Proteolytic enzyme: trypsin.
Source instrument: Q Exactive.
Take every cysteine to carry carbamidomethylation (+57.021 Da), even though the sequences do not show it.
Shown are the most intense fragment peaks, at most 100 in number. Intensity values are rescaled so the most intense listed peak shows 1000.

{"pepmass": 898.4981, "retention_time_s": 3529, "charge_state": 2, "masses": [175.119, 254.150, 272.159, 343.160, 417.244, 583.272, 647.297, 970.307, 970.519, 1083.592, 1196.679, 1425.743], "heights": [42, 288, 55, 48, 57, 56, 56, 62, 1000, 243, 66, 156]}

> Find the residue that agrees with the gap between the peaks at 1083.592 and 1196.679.
Here the gap is 113.087, a match for leucine or isoleucine (L/I) with its residue mass of 113.084.

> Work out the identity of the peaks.
175.12 is y1, 417.24 is y3, 647.30 is y5, 970.52 is y8, 1083.59 is y9, 1196.68 is y10, 1425.74 is y12, 272.16 is b3, 254.15 is b3-H2O, 583.27 is b6-NH3, 343.16 is int NDL

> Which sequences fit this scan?
#1 ATVVNDLLPLLDDLER, probability 99%

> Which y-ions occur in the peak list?
y1, y3, y5, y8, y9, y10 and y12.